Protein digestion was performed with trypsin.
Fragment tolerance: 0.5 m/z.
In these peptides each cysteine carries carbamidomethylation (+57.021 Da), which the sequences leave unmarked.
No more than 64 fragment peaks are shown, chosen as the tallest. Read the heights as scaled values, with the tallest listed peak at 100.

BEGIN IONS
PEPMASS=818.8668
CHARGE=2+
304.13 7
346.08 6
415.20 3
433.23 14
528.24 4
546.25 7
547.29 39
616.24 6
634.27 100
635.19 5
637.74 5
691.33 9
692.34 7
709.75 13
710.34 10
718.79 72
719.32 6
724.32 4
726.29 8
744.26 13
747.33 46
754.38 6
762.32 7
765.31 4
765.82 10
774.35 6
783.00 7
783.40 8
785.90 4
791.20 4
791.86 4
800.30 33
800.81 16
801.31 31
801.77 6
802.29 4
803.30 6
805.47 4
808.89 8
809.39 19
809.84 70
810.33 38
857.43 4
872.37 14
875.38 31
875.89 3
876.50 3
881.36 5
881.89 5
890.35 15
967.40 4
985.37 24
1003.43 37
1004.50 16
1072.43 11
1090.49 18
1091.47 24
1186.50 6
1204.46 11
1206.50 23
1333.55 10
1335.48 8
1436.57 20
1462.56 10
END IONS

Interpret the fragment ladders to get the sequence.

From precursor m/z 818.8668 and charge 2+, the neutral mass comes to 1635.719 Da.

Stepping through the y ions from the C-terminus, beginning from water plus a proton (19.018):
y2 304.13: +285.11 = possibly E + R, or V + W (order not shown)
y3 433.23: +129.10 = E
y4 547.29: +114.06 = N
y5 634.27: +86.98 = S
y6 747.33: +113.06 = L/I
y7 875.38: +128.05 = K/Q
y9 1091.47: +216.09 = possibly D + T, or E + S (order not shown)
y10 1206.50: +115.03 = D
y11 1335.48: +128.98 = E
y12 1436.57: +101.09 = T
How far from the last y ion to MH+? 200.16 = possibly A + E, or L/I + S, or T + V (order not shown)

b-ion series, N-terminus onward, starting at 1.007 (a proton):
b? 546.25: +545.24 = an open gap
b? 762.32: +216.07 = possibly D + T, or E + S (order not shown)
b? 890.35: +128.03 = K/Q
b? 1003.43: +113.08 = L/I
b? 1090.49: +87.06 = S
b? 1204.46: +113.97 = N
b? 1333.55: +129.09 = E
b? 1462.56: +129.01 = E
The last b ion falls 156.16 short of MH+ minus water, which corresponds to R

These singly charged ions give only part of the sequence: <gap 200.16>TED<gap 216.07>(K/Q)LSNEER. L stands for leucine or isoleucine, which have the same mass.

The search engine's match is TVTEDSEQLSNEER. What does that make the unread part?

200.16 = TV (calculated 200.116)
216.07 = SE (calculated 216.075)
Total: 1635.722 Da calculated, 1635.719 Da from the precursor.

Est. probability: 99%
Peak annotations: 304.13 [y2], 415.20 [y3-H2O], 433.23 [y3], 528.24 [b5-H2O], 546.25 [b5], 547.29 [y4], 634.27 [y5], 635.19 [y5 isotope], 709.75 [y12-H2O++], 718.79 [y12++], 744.26 [b7-H2O], 747.33 [y6], 762.32 [b7], 809.84 [precursor-H2O++], 857.43 [y7-H2O], 872.37 [b8-H2O], 875.38 [y7], 890.35 [b8], 985.37 [b9-H2O], 1003.43 [b9], 1072.43 [b10-H2O], 1090.49 [b10], 1091.47 [y9], 1186.50 [b11-H2O], 1204.46 [b11], 1206.50 [y10], 1333.55 [b12], 1335.48 [y11], 1436.57 [y12], 1462.56 [b13]